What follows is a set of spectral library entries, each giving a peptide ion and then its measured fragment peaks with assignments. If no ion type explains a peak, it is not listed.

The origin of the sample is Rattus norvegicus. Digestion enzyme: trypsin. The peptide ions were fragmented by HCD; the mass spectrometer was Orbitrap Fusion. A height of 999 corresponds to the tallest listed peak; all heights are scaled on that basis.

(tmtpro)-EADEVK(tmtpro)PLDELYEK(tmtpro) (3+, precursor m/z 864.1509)
305.2144 / 999 "intact tag"
326.1708 / 109 "int. PLD"
406.2621 / 110 "a1"
420.2416 / 160 "y4-NH3++"
434.2570 / 498 "b1"
451.3199 / 969 "y1"
455.2131 / 141 "int. PLDE"
505.2949 / 134 "b2"
568.2972 / 67 "int. PLDEL"
580.3626 / 495 "y2"
620.3208 / 681 "b3"
640.8707 / 849 "b6++"
655.8608 / 68 "y8++"
661.4197 / 90 "int. EVK(tmtpro)"
731.3612 / 87 "int. PLDELY"
743.4255 / 588 "y3"
745.9390 / 144 "b8++"
749.3638 / 576 "b4"
758.4739 / 77 "int. EVK(tmtpro)P"
803.4528 / 544 "b9++"
848.4315 / 412 "b5"
856.5096 / 305 "y4"
858.1491 / 69 "prec-H2O+++"
867.9734 / 242 "b10++"
872.0150 / 123 "y9++"
924.5146 / 285 "b11++"
985.5521 / 261 "y5"
1006.0488 / 139 "b12++"
1100.5791 / 198 "y6"
1280.7323 / 184 "b6"
1310.7163 / 735 "y8"
Confidence: 0.99

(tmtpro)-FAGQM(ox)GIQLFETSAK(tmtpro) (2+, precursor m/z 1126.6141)
120.0808 / 75 "Imm-F"
242.1497 / 61 "int. IQ"
305.2143 / 591 "intact tag"
424.2880 / 481 "a1"
451.3197 / 999 "y1"
452.2826 / 790 "b1"
495.3253 / 71 "a2"
522.3567 / 397 "y2"
523.3197 / 451 "b2"
580.3405 / 206 "b3"
609.3889 / 564 "y3"
680.4042 / 151 "a4"
708.3998 / 508 "b4"
710.4360 / 447 "y4"
791.4352 / 149 "b5-CH4SO"
821.4692 / 100 "y5-H2O"
839.4783 / 253 "y5"
848.4573 / 207 "b6-CH4SO"
855.4348 / 76 "b5"
912.4566 / 192 "b6"
961.5414 / 210 "b7-CH4SO"
986.5457 / 332 "y6"
997.5490 / 38 "a7"
1025.5400 / 146 "b7"
1089.5996 / 254 "b8-CH4SO"
1094.6152 / 329 "prec-CH4SO++"
1099.6305 / 289 "y7"
1153.5968 / 90 "b8"
1202.6843 / 112 "b9-CH4SO"
1210.6631 / 42 "y8-NH3"
1227.6904 / 140 "y8"
1266.6796 / 52 "b9"
1340.7677 / 46 "y9"
1349.7524 / 51 "b10-CH4SO"
1397.7982 / 71 "y10"
1478.7913 / 85 "b11-CH4SO"
1480.8324 / 80 "y11-CH4SO"
1542.7933 / 46 "b11"
Confidence: 0.99